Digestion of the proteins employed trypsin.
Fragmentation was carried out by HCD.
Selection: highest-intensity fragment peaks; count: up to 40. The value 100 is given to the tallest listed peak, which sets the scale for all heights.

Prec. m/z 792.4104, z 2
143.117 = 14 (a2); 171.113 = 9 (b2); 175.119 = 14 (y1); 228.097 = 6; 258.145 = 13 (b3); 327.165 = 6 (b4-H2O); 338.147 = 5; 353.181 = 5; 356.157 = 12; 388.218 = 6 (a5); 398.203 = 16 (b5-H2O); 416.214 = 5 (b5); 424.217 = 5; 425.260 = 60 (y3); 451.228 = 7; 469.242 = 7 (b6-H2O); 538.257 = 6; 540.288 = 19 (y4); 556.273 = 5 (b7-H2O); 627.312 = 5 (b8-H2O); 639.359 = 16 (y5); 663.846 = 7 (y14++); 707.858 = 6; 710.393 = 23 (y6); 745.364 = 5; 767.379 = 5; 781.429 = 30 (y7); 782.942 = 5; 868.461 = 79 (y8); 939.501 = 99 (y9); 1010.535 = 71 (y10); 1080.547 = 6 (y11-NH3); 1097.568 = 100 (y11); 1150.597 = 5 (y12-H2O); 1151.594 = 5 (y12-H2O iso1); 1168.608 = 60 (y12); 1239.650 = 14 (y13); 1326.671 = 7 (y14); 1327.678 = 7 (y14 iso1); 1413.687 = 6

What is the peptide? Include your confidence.
GLSSAASAASAAVDHIR
Conf.: 0.99
Competing matches: n/a

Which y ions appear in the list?
y1, y3, y4, y5, y6, y7, y8, y9, y10, y11, y12, y13 and y14.

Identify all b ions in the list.
b2, b3 and b5.

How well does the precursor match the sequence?
The calculated m/z comes out at 792.4104, for an error of -0.1 ppm.

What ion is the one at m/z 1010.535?
The signal at m/z 1010.535 corresponds to y10, namely the last 10 residues (AASAAVDHIR), charge 1+.